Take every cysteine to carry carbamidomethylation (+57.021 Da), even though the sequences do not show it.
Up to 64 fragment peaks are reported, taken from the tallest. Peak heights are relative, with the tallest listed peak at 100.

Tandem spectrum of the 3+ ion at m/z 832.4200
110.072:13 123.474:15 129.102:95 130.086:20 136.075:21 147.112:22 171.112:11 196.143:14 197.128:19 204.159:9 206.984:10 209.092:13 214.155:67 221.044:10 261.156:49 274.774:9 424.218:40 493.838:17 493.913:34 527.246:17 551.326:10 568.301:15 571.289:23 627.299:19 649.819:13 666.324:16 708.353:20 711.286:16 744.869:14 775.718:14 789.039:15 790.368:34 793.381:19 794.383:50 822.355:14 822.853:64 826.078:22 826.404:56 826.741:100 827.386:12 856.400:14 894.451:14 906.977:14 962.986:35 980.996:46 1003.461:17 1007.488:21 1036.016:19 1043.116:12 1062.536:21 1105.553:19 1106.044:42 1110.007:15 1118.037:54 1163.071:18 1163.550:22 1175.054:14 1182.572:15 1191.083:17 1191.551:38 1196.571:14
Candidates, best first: {"IGNSYFKEEKYKDAIHFYNK with an M+1 precursor": 0.85}
Chemical formula: C117H168N28O33 | Bonds covered: 12 of 19 | Precursor neutral mass: 2494.238 Da (M+1 peak)
Ion assignments: imm H 110.07, y1-H2O 129.10, y1-NH3 130.09, imm Y 136.08, y1 147.11, b2 171.11, y2 261.16, y3 424.22, y9²⁺ 568.30, y4 571.29, y10²⁺ 649.82, y5 708.35, b7-NH3 793.38, b7-NH3 iso1 794.38, p-H2O³⁺ 826.08, p-NH3³⁺ 826.40, p-NH3³⁺ iso1 826.74, y14²⁺ 906.98, y8 1007.49, b17²⁺ 1036.02, y17²⁺ 1105.55, y19-NH3²⁺ 1182.57, y19²⁺ 1191.08, b10 1196.57

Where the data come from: Source species: Homo sapiens. Recorded for this sample: clinical group: acute myeloid leukemia; method: Q Exactive LC-MS/MS. Protein digestion was performed with trypsin. Fragmentation used: HCD.